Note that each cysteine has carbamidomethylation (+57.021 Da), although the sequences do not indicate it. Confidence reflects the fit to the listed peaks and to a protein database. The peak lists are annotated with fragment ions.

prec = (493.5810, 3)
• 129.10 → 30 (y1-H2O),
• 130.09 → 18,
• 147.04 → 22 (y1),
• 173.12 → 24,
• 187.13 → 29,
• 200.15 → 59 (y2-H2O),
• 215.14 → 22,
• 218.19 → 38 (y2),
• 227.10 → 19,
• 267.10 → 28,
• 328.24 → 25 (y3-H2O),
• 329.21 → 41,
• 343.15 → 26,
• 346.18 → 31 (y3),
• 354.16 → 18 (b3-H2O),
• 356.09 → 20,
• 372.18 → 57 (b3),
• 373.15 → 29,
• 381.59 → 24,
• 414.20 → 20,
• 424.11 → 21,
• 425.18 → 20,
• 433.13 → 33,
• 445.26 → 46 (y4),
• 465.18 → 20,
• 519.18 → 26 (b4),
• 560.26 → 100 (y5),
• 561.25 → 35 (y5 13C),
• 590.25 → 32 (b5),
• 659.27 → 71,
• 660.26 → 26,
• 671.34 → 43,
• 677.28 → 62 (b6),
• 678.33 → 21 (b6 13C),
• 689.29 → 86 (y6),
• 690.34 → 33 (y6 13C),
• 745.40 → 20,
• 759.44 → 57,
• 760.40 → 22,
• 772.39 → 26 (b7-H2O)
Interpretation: SFHFASLEDVQAK
Confidence in the match: high, 99%
Modified residues: none | Formula: C67H99N17O21 | Backbone bonds with an ion: 10 of 12 | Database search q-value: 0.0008 | Protein's organism: Homo sapiens | Measured neutral mass: 1477.721 Da | Specificity: one end was not made by the enzyme

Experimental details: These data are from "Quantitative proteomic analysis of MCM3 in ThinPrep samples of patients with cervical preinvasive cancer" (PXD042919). organism=Homo sapiens. Sample details: material: cervical cytology cells (ThinPrep liquid-based sample); method: Orbitrap Fusion Lumos, DDA. Proteolysis was carried out with trypsin. Fragment masses are of low resolution, good to about 0.5 m/z.